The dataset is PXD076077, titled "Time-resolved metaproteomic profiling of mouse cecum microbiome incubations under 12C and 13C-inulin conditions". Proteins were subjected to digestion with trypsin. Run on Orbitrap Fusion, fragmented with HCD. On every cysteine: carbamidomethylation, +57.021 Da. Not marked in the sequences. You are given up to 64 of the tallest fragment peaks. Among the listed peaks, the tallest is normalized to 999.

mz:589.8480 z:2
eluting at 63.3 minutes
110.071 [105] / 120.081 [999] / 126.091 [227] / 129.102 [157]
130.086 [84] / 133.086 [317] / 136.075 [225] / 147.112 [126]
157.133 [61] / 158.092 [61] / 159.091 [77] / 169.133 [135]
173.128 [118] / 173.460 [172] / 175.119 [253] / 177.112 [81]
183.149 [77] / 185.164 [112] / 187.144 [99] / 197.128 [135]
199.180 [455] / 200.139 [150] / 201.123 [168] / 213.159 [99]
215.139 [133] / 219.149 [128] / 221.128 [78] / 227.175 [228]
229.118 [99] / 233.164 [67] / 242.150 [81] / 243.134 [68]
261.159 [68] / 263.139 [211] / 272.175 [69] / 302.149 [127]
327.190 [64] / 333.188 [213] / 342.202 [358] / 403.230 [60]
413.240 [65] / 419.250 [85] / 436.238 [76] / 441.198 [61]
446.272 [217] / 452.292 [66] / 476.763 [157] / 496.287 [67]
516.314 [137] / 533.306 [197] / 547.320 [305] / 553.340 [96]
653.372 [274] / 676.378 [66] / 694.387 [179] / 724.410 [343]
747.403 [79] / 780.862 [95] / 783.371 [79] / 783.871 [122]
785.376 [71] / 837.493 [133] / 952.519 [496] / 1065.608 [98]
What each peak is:
175.119 → y1
403.230 → y3
516.314 → y4
653.372 → y5
327.190 → y5(2+)
724.410 → y6
837.493 → y7
419.250 → y7(2+)
952.519 → y8
476.763 → y8(2+)
1065.608 → y9
533.306 → y9(2+)
227.175 → b2
342.202 → b3
158.092 → y1-NH3
199.180 → a2
413.240 → int LDIA
110.071 → imm(H)
Rank 1: ILDIAHLLDR
Reliability: 99%
Explained intensity: 35%
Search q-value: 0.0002
Neutral mass: 1177.681 Da
Stretches of unproven order: L8-D9